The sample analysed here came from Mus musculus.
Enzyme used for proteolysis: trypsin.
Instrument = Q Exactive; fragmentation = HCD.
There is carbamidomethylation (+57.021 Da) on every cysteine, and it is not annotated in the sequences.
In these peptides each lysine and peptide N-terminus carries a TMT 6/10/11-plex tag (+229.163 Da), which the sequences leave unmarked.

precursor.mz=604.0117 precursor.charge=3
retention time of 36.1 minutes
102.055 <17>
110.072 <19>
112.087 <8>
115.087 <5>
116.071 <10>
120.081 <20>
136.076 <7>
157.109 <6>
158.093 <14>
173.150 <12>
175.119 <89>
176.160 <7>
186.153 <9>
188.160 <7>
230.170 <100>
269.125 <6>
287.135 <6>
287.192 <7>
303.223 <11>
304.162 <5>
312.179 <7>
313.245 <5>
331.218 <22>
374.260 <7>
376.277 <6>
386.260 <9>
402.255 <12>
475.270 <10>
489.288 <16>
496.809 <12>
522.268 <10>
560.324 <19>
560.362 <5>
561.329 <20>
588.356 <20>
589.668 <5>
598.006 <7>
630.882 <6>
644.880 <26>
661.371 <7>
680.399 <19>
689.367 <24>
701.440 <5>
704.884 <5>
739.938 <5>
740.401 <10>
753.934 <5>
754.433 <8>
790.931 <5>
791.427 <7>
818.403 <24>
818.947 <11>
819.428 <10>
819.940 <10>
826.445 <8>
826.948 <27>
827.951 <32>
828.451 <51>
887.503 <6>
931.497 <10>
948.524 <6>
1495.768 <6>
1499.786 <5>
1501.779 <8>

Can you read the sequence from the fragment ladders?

Precursor (3+) at m/z 604.0117: neutral mass 1809.013 Da.

From the C-terminus, the y series, with water plus one proton (19.018) as its origin:
y1 175.119: +156.101 = R
y2 304.162: +129.043 = E
y4 522.268: +218.106 = a gap that fits A + F (order open)
Subtracting the last y ion from MH+: 1287.75 = a gap (residues unknown)

Starting from a proton (1.007), the b series reads from the N-terminus:
b1 331.218: +330.211 = T with the terminal +229.16
b2 402.255: +71.037 = A
b3 489.288: +87.033 = S
b4 560.324: +71.036 = A
b5 689.367: +129.043 = E
b6 818.403: +129.036 = E
b7 931.497: +113.094 = L/I

The complement of y 522.268 lies 357.26 from b 931.497: K(+229.16)

What the steps support is TASAEELK[218.106]ER; they leave the rest open. Leu and Ile weigh the same, so both are written L.

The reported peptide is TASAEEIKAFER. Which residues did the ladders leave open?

218.106 Da is AF, whose residues add up to 218.106.
Calculated mass 1809.004 Da; observed 1809.013 Da.

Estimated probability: 99%
Annotated peaks: Imm-E 102.055; Imm-R-17 112.087; Imm-F 120.081; y1-18 157.109; y1-17 158.093; y1 175.119; intact tag 230.170; y2-17 287.135; a1 303.223; y2 304.162; b1 331.218; a2 374.260; b2 402.255; b3 489.288; y6(2+) 496.809; y4 522.268; b4 560.324; y7(2+) 561.329; parent-18(3+) 598.006; b8(2+) 644.880; y9(2+) 661.371; b9(2+) 680.399; b5 689.367; y10(2+) 704.884; y11(2+) 740.401; b10(2+) 753.934; b10(2+) iso1 754.433; b6 818.403; b7 931.497